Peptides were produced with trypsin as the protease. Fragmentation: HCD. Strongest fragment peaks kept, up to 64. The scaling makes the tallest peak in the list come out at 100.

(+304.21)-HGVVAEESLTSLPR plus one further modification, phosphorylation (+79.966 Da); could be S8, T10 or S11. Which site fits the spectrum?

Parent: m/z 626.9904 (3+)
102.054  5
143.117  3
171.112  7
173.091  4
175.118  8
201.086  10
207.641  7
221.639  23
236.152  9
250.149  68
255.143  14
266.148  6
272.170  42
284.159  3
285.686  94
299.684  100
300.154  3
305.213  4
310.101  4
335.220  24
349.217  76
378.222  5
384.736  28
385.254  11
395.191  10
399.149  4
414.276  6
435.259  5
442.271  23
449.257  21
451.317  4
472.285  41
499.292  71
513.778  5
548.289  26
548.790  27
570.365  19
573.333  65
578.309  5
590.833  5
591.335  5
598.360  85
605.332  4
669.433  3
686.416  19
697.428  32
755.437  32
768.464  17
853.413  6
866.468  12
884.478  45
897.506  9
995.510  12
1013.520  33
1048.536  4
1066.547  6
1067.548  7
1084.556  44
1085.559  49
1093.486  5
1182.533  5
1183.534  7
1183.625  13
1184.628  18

Checked against y5 at 573.333 and y6 at 686.416: S8 fits, no fit for T10. It is S8, and not S11, that fits y4 at 472.285, y5 at 573.333 and y6 at 686.416. Modified at S8: (+304.21)-HGVVAEES(+79.97)LTSLPR.

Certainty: near certain, 99%
Fragment assignments:
* 299.684 = b3++
* 598.360 = b3
* 349.217 = b4++
* 499.292 = b2
* 250.149 = b2++
* 573.333 = y5
* 1085.559 = y10-H3PO4 M+1
* 884.478 = y8-H3PO4
* 1084.556 = y10-H3PO4
* 272.170 = y2
* 472.285 = y4
* 1013.520 = y9-H3PO4
* 755.437 = y7-H3PO4
* 697.428 = b4
* 384.736 = b5++
* 548.790 = b8-H3PO4++ M+1
* 548.289 = b8-H3PO4++
* 442.271 = b1
* 221.639 = b1++
* 449.257 = b6++
* 686.416 = y6
* 570.365 = a3
* 1184.628 = y11-H3PO4 M+1
* 768.464 = b5
* 255.143 = y2-NH3
* 1183.625 = y11-H3PO4
* 385.254 = y3
* 201.086 = int(AE)
* 897.506 = b6
* 175.118 = y1
* 1183.534 = y10 M+1
* 171.112 = int(VA)
* 853.413 = y7
* 414.276 = a1
* 1182.533 = y10
* 378.222 = y7-H3PO4++
* 513.778 = b7++
* 102.054 = imm. E
* 1093.486 = y9-H2O
* 305.213 = tag ion
* 173.091 = int(AE-CO)
* 143.117 = int(VA-CO)
* 669.433 = a4
* 300.154 = int(VAE)